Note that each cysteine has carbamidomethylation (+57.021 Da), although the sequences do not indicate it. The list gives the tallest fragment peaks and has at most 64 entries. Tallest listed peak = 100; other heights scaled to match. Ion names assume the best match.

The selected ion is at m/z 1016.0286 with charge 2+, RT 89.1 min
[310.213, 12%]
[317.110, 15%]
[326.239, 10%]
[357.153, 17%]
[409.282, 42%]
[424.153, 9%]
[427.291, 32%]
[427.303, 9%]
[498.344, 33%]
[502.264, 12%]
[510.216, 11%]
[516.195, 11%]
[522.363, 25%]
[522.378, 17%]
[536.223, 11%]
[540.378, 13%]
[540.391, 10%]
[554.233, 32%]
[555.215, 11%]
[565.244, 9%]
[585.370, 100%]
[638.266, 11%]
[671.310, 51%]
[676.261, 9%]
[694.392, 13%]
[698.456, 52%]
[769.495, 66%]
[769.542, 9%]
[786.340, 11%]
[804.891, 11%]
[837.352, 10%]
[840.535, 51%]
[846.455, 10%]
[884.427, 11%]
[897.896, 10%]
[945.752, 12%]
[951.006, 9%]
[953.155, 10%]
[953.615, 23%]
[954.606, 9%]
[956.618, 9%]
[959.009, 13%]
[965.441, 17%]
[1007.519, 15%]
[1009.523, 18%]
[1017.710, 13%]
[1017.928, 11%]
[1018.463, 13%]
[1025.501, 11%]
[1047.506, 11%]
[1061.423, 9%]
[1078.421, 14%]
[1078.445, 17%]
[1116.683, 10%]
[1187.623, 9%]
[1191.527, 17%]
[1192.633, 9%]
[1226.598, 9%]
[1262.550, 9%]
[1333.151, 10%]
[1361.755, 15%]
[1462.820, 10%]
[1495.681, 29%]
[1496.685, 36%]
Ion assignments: 585.370 y5+, 698.456 y6+, 769.495 y7+, 840.535 y8+, 953.615 y9+, 1116.683 y10+, 959.009 y17++, 357.153 b3+, 671.310 b6+, 786.340 b7+, 1078.445 b9+, 1191.527 b10+, 1262.550 b11+, 554.233 b5-H2O+, 555.215 b5-NH3+, 1061.423 b9-NH3+, 1007.519 precursor-NH3++
Suggested sequence: NNQSQVDEYLAALN(deam)PLLK
Conf.: 50%
Not ruled out: none close
Measured neutral mass: 2030.043 Da

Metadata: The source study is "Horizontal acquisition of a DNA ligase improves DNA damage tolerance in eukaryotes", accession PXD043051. In terms of species, the sample is from Adineta vaga. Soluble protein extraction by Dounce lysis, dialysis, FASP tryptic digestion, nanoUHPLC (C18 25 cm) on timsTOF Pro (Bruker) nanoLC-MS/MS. The sample: material: whole animal soluble protein extract. Proteolysis: trypsin. Which instrument? timsTOF Pro.